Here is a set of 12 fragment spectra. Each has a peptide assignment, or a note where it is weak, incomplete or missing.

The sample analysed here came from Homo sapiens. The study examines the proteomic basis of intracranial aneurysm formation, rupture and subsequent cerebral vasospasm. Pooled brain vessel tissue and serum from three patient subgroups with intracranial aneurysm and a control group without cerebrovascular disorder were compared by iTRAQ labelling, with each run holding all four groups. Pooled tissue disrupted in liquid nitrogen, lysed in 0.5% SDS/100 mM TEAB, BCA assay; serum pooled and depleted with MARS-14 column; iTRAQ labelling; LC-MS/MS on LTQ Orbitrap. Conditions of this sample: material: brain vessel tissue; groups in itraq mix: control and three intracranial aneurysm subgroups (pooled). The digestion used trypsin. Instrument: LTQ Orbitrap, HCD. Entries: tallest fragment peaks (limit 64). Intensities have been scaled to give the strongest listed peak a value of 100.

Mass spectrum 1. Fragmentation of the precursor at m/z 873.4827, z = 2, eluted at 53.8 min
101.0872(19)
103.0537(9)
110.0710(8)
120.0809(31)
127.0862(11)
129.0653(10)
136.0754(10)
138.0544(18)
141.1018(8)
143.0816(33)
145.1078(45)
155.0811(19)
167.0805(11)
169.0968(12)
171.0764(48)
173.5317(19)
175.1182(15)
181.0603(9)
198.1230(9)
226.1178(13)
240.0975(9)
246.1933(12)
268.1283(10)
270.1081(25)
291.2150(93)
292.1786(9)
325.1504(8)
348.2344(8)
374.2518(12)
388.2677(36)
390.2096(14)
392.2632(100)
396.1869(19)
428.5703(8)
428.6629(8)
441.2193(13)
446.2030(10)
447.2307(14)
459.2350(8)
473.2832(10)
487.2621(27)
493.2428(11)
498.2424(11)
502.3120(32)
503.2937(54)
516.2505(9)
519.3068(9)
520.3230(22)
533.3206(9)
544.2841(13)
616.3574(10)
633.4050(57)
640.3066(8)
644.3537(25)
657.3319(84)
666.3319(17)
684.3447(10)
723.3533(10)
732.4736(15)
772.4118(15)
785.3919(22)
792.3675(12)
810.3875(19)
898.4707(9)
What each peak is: [(392.2632, "y2"), (291.2150, "y1"), (633.4050, "y4"), (503.2937, "y3-NH3"), (145.1078, "whole tag"), (502.3120, "y3-H2O"), (120.0809, "imm(F)"), (644.3537, "b4"), (520.3230, "y3"), (772.4118, "b5"), (732.4736, "y5"), (374.2518, "y2-H2O"), (616.3574, "a4"), (292.1786, "b1")]
Call: (itraq4)-FLE(-h2o)QQNQVLQTK(itraq4) - 85%; else another sequence or form - 15%
Cleavages seen: 8 of 11

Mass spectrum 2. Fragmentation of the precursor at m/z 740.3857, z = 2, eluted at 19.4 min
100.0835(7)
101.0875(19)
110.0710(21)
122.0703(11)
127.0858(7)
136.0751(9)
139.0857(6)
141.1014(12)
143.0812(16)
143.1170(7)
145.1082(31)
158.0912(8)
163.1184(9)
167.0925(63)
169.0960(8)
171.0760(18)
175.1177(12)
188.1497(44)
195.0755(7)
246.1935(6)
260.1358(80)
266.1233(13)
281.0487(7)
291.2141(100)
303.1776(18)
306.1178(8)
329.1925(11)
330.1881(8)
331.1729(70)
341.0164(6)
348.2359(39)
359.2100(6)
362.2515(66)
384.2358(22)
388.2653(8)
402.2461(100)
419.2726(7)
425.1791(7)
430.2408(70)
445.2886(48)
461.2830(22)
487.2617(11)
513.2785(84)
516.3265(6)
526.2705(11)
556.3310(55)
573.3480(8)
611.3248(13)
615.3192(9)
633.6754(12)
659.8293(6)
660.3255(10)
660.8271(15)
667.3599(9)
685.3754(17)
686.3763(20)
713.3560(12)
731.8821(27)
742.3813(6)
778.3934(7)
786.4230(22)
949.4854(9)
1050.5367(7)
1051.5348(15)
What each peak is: [(402.2461, "a3"), (291.2141, "y1"), (513.2785, "b4-H2O"), (260.1358, "b1"), (430.2408, "b3"), (331.1729, "b2"), (362.2515, "y2"), (556.3310, "y3"), (145.1082, "whole tag"), (786.4230, "y5"), (110.0710, "imm(H)"), (303.1776, "a2"), (685.3754, "y4"), (266.1233, "internal-H(cam)A"), (667.3599, "y4-H2O"), (949.4854, "y6"), (136.0751, "imm(Y)"), (1050.5367, "y7"), (425.1791, "internal-TEH(cam)")]
Call: (itraq4)-DAVTYTEH(cam)AK(itraq4) - 75%; else another sequence or form - 25%

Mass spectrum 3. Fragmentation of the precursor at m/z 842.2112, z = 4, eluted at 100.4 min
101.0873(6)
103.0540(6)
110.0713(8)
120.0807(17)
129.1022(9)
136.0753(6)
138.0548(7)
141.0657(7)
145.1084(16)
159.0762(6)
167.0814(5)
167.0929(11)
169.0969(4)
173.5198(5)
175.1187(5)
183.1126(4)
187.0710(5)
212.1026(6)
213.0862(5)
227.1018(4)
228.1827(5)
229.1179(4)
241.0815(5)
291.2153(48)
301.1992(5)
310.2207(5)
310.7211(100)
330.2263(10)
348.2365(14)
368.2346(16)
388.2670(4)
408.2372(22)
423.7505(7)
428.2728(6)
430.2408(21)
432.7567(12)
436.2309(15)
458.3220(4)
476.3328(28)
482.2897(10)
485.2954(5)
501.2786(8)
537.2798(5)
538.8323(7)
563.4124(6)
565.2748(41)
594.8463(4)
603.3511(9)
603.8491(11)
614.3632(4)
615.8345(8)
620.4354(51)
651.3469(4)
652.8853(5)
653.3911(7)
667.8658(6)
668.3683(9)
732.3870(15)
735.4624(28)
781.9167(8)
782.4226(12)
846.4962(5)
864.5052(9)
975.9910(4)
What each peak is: [(310.7211, "y3^2+"), (620.4354, "y3"), (291.2153, "y1"), (565.2748, "b4"), (735.4624, "y4"), (408.2372, "a3"), (120.0807, "imm(F)"), (145.1084, "whole tag"), (368.2346, "y4^2+"), (436.2309, "b3"), (732.3870, "b11^2+"), (432.7567, "y5^2+"), (782.4226, "b12^2+ isotope"), (330.2263, "internal-GK(itraq4)"), (482.2897, "y6^2+"), (864.5052, "y5"), (668.3683, "b10^2+ isotope"), (781.9167, "b12^2+"), (141.0657, "internal-AS-H2O"), (653.3911, "y9^2+ isotope"), (423.7505, "y5-H2O^2+"), (538.8323, "y7^2+"), (667.8658, "b10^2+"), (563.4124, "y2"), (159.0762, "internal-AS"), (187.0710, "internal-GE"), (846.4962, "y5-H2O"), (652.8853, "y9^2+"), (537.2798, "a4"), (594.8463, "y8-NH3^2+"), (229.1179, "internal-EV"), (227.1018, "internal-EP"), (169.0969, "internal-PA")]
Call: (itraq4)-SGFEPASLK(itraq4)EEVGEEAIVELVEN(deam)GK(itraq4)K(itraq4) - 99%
Cleavages seen: 13 of 25; Protein match: Myosin-9 (MYH9, P35579); Position in protein: 39-64

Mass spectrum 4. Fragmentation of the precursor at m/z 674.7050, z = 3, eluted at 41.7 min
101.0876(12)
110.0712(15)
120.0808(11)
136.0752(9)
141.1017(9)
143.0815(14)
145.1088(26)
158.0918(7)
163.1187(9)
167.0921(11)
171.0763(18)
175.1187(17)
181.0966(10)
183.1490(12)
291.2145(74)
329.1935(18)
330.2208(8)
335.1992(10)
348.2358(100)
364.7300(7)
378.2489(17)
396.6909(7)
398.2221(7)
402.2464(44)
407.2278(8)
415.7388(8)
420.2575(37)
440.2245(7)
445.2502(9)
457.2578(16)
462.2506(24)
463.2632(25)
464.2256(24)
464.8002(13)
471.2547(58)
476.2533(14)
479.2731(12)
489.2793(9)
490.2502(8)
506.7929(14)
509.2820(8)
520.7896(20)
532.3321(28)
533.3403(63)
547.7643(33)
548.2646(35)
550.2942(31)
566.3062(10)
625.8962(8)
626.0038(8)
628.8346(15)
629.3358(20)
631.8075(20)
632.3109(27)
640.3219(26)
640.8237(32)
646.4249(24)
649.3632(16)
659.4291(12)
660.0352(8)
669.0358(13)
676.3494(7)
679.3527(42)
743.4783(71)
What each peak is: [(348.2358, "y2"), (291.2145, "y1"), (471.2547, "b6^2+"), (550.2942, "y4"), (532.3321, "b2"), (145.1088, "whole tag"), (463.2632, "y3"), (462.2506, "b6-H2O^2+"), (629.3358, "b9-H2O^2+ isotope"), (520.7896, "b7^2+"), (649.3632, "y5"), (110.0712, "imm(H)"), (628.8346, "b9-H2O^2+"), (120.0808, "imm(F)"), (335.1992, "b3^2+"), (445.2502, "y3-H2O"), (407.2278, "b5^2+"), (398.2221, "b5-H2O^2+")]
Call: (itraq4)-K(itraq4)DHSGQVFSVVSN(deam)GK(itraq4) - 99%
Cleavages seen: 10 of 14; Protein match: Thrombospondin-1 (THBS1, P07996); Position in protein: 110-124

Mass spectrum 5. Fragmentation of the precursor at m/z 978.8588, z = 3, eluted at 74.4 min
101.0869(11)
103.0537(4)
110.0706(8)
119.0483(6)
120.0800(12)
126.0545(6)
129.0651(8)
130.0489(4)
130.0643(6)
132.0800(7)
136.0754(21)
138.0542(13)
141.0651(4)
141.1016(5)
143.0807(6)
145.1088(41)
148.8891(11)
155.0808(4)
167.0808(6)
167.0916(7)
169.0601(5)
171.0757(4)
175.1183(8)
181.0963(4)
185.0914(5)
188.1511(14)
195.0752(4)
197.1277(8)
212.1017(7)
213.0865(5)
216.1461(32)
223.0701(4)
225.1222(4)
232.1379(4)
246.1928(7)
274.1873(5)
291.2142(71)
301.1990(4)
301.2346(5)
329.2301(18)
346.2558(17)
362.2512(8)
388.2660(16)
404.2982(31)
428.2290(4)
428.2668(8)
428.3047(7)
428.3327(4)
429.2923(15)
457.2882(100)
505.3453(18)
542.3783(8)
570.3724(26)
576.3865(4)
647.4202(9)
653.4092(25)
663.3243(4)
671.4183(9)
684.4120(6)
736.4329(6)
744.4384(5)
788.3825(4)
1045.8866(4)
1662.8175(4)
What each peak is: [(457.2882, "b3"), (291.2142, "y1"), (145.1088, "whole tag"), (216.1461, "b1"), (404.2982, "y2"), (570.3724, "b4"), (653.4092, "b5-H2O"), (136.0754, "imm(Y)"), (329.2301, "b2"), (505.3453, "y3"), (429.2923, "a3"), (188.1511, "a1"), (647.4202, "y5"), (671.4183, "b5"), (542.3783, "a4"), (212.1017, "internal-NP"), (736.4329, "y11^2+"), (143.0807, "internal-AA"), (185.0914, "internal-PD-CO"), (744.4384, "y6"), (301.2346, "a2"), (213.0865, "internal-PD"), (169.0601, "internal-D(-h2o)A"), (274.1873, "y1-NH3"), (576.3865, "y4"), (141.0651, "internal-D(-h2o)A-CO")]
Call: (itraq4)-AIQLTYNPDESSK(itraq4)PNMID(-h2o)AATLK(itraq4) - 85%; else another sequence or form - 15%
Cleavages seen: 12 of 22; Protein match: Fibrinogen gamma chain (FGG, P02679); Position in protein: 89-111

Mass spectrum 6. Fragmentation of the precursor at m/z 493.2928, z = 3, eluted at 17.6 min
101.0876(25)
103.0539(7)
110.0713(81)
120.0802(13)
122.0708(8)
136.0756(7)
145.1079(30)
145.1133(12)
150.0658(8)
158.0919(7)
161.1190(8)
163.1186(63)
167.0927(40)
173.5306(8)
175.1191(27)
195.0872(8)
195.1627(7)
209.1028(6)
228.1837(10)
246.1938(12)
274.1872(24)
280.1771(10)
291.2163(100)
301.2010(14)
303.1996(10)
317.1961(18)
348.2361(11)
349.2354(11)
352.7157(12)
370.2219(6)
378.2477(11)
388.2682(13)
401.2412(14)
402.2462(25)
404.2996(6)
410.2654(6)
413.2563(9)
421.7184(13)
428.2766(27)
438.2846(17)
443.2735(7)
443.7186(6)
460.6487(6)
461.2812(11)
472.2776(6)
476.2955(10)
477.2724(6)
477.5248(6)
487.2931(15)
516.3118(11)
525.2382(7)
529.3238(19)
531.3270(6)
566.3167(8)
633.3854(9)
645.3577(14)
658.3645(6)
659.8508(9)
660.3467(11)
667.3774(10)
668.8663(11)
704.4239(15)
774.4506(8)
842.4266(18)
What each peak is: [(291.2163, "y1"), (110.0713, "imm(H)"), (428.2766, "y2"), (274.1872, "y1-NH3"), (529.3238, "y3"), (317.1961, "b3^2+"), (704.4239, "b4"), (401.2412, "b5^2+"), (120.0802, "imm(F)"), (352.7157, "b4^2+"), (633.3854, "b3"), (410.2654, "y2-H2O")]
Call: (itraq4)-K(itraq4)SEAPFTHK(itraq4) with an M+1 precursor - 99%
Cleavages seen: 6 of 8; Protein match: Nexilin (NEXN, Q0ZGT2); Position in protein: 502-510

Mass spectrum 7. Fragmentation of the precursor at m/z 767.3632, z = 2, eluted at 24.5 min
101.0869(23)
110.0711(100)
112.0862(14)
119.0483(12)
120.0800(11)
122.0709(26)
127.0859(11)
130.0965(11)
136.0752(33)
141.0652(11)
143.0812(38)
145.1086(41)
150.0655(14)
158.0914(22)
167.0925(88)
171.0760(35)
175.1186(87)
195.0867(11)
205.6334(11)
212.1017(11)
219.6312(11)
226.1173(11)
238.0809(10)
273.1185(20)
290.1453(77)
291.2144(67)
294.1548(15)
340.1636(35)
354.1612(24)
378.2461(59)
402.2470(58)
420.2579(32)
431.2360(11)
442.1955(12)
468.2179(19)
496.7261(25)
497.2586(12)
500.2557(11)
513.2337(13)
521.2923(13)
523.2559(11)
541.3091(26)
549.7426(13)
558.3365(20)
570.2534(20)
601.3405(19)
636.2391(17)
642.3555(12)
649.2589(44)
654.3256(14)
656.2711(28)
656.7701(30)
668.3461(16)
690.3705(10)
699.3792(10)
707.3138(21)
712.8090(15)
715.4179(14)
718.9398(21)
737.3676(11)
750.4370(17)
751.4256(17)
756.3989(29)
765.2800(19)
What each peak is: [(110.0711, "imm(H)"), (291.2144, "y1"), (402.2470, "y2-H2O"), (145.1086, "whole tag"), (420.2579, "y2"), (668.3461, "b4"), (737.3676, "b5-H2O")]
Call: (itraq4)-H(cam)LESSDEDEK(itraq4) - 25%; else (itraq4)-NSESDQSTYSK(itraq4) - 10%; else (itraq4)-HLE(cam)SSDEDEK(itraq4) - 10%; else another sequence or form - 55%

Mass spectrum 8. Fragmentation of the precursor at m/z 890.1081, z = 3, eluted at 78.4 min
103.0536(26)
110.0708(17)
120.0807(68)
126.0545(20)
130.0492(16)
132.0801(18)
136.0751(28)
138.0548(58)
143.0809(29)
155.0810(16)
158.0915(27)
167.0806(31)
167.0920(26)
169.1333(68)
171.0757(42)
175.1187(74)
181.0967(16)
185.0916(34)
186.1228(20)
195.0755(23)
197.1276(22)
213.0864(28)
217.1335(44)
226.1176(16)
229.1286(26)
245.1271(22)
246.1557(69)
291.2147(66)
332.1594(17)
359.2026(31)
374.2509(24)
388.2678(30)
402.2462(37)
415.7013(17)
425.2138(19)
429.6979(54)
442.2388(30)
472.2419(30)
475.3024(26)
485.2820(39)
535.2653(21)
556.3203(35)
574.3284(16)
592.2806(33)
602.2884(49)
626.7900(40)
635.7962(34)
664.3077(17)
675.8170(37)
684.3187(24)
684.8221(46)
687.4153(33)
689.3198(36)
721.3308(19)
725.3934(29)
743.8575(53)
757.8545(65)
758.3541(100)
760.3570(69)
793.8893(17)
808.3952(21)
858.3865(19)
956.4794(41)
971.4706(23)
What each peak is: [(758.3541, "b11^2+ isotope"), (175.1187, "y1"), (246.1557, "y2"), (760.3570, "y8"), (120.0807, "imm(F)"), (757.8545, "b11^2+"), (429.6979, "b5^2+"), (602.2884, "y6"), (956.4794, "y10"), (626.7900, "b9-H2O^2+"), (675.8170, "b10-NH3^2+"), (689.3198, "y7"), (635.7962, "b9^2+"), (592.2806, "b8^2+"), (158.0915, "y1-NH3"), (229.1286, "y2-NH3"), (684.3187, "b10^2+"), (971.4706, "b6"), (535.2653, "b3"), (858.3865, "b5"), (664.3077, "b4"), (332.1594, "internal-SPF"), (110.0708, "imm(H)"), (181.0967, "y3^2+")]
Call: (itraq4)-FNEEH(cam)IPDSPFVVPVASPSGDAR - 60%; else (itraq4)-FNEE(cam)HIPDSPFVVPVASPSGDAR - 10%; else another sequence or form - 30%
The site of the modification is ambiguous.

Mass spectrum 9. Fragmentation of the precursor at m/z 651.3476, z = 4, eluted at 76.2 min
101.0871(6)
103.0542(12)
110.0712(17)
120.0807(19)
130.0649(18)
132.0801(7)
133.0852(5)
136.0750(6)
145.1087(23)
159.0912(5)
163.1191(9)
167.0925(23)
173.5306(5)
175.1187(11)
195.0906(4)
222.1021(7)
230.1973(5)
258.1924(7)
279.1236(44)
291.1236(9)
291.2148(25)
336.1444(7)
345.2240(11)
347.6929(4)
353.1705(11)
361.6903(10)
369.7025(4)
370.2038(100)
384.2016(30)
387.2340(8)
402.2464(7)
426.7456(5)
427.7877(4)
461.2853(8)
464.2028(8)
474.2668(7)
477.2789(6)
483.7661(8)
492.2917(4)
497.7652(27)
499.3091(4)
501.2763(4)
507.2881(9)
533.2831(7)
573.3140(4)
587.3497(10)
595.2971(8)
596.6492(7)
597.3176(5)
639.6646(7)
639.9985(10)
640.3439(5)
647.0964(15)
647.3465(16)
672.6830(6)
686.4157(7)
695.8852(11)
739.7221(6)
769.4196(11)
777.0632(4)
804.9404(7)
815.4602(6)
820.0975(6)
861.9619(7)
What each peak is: [(384.2016, "b4^2+"), (497.7652, "b6^2+"), (145.1087, "whole tag"), (120.0807, "imm(F)"), (110.0712, "imm(H)"), (647.3465, "precursor-NH3^4+ isotope"), (647.0964, "precursor-NH3^4+"), (769.4196, "y12^2+"), (175.1187, "y1"), (695.8852, "y11^2+"), (345.2240, "y3"), (587.3497, "y5"), (639.9985, "b13^3+ isotope"), (387.2340, "b2"), (461.2853, "internal-STK(itraq4)"), (686.4157, "y6"), (258.1924, "b1"), (474.2668, "y4"), (533.2831, "b7^2+"), (861.9619, "y14^2+"), (639.6646, "b13^3+"), (804.9404, "y13^2+"), (596.6492, "b12^3+"), (815.4602, "y7"), (672.6830, "b14^3+"), (230.1973, "a1"), (159.0912, "imm(W)"), (573.3140, "b3"), (777.0632, "b17^3+")]
Call: (itraq4)-IEWH(cam)LNAFSTK(itraq4)DEVIEAVR - 75%; else another sequence or form - 25%

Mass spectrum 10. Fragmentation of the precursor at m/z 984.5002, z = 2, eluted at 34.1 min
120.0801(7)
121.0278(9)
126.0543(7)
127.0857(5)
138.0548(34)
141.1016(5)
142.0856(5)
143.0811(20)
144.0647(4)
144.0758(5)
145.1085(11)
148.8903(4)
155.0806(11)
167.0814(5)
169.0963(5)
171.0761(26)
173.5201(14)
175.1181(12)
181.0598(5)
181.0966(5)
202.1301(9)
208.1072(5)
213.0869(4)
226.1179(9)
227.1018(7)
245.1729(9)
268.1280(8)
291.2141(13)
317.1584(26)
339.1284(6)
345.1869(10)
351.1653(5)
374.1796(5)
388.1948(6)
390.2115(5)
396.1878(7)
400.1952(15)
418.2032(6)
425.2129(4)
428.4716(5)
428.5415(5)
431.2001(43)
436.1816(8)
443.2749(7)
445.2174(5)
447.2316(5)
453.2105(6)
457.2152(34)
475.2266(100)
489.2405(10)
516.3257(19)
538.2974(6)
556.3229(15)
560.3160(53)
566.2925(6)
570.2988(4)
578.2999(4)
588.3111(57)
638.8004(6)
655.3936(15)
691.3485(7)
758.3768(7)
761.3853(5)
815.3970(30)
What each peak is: [(475.2266, "b4"), (588.3111, "b5"), (560.3160, "a5"), (457.2152, "b4-H2O"), (815.3970, "y9"), (317.1584, "b2"), (400.1952, "b3-H2O"), (175.1181, "y1"), (145.1085, "whole tag"), (489.2405, "y5"), (345.1869, "y3"), (202.1301, "b1"), (268.1280, "internal-P(ox)GP"), (758.3768, "b7"), (396.1878, "internal-P(ox)GPQ"), (418.2032, "b3"), (566.2925, "internal-P(ox)GPQGI"), (453.2105, "internal-P(ox)GPQG"), (447.2316, "a4"), (390.2115, "a3"), (570.2988, "b5-H2O")]
Call: (itraq4)-GDTGLP(ox)GPQGIP(ox)GGVGSP(ox)GR - 65%; else another sequence or form - 35%

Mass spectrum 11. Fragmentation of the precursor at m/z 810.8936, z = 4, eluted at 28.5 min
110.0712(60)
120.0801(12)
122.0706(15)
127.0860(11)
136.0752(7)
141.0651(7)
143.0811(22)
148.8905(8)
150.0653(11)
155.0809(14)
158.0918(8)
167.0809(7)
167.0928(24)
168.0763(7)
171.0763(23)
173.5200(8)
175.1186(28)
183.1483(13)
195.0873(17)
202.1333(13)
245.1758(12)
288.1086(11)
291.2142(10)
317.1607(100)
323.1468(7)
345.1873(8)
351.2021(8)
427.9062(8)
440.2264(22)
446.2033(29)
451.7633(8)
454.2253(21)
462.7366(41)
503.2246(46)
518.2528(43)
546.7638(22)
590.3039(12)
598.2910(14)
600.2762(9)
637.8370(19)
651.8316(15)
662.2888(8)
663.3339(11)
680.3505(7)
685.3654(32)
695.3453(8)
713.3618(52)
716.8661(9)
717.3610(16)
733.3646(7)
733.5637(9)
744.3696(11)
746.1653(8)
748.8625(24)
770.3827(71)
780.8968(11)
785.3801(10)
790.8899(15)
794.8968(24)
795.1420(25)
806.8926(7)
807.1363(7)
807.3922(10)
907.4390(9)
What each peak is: [(317.1607, "b2"), (770.3827, "b7"), (110.0712, "imm(H)"), (713.3618, "b6"), (503.2246, "b4"), (518.2528, "b9^2+"), (685.3654, "a6"), (446.2033, "b3"), (175.1186, "y1"), (795.1420, "precursor-CH4SO^4+ isotope"), (794.8968, "precursor-CH4SO^4+"), (167.0928, "internal-GH-CO"), (748.8625, "y15^2+"), (171.0763, "internal-P(ox)G"), (546.7638, "b10^2+"), (143.0811, "internal-P(ox)G-CO"), (454.2253, "b8^2+"), (195.0873, "internal-GH"), (651.8316, "b12^2+"), (155.0809, "internal-GP"), (598.2910, "y6-CH4SO"), (202.1333, "b1"), (590.3039, "internal-PIGHQG"), (744.3696, "b14^2+"), (127.0860, "internal-GP-CO"), (907.4390, "b8"), (600.2762, "b5"), (716.8661, "y15-CH4SO^2+"), (662.2888, "y6"), (345.1873, "y3"), (695.3453, "b6-H2O"), (158.0918, "y1-NH3"), (680.3505, "b13^2+"), (323.1468, "internal-GHQ")]
Call: (itraq4)-GDEGPIGHQGPIGQEGAP(ox)GRPGSPGLP(ox)GM(ox)P(ox)GR - 15%; else (itraq4)-GDEGPIGHQGPIGQEGAPGRP(ox)GSPGLP(ox)GM(ox)P(ox)GR - 15%; else (itraq4)-GDEGPIGHQGPIGQEGAPGRPGSP(ox)GLP(ox)GM(ox)P(ox)GR - 15%; else (itraq4)-GDEGPIGHQGPIGQEGAP(ox)GRPGSP(ox)GLP(ox)GMP(ox)GR - 5%; else another sequence or form - 50%
The site of the modification is ambiguous.

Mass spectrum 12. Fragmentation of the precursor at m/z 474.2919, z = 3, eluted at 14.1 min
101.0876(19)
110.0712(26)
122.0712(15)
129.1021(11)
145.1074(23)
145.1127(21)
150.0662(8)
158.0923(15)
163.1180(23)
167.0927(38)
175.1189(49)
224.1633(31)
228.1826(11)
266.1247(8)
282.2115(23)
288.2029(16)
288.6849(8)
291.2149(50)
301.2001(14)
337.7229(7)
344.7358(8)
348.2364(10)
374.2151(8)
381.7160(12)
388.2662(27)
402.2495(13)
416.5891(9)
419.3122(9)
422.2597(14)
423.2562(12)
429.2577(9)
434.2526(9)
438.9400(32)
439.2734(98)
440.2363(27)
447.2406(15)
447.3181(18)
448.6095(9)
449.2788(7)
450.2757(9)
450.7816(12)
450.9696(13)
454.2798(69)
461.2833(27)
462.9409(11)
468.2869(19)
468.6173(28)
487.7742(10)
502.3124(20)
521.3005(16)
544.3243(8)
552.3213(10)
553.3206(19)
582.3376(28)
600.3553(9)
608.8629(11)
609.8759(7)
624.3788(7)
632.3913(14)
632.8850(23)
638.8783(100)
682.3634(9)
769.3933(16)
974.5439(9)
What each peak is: [(175.1189, "y1"), (224.1633, "y2^2+"), (468.6173, "precursor-NH3^3+"), (582.3376, "y6^2+"), (468.2869, "precursor-H2O^3+"), (447.3181, "y2"), (158.0923, "y1-NH3"), (381.7160, "y4^2+"), (423.2562, "b4^2+"), (487.7742, "b5^2+"), (974.5439, "b5"), (288.6849, "y3^2+")]
Call: (itraq4)-IK(itraq4)EE(cam)EK(itraq4)R - 40%; else another sequence or form - 60%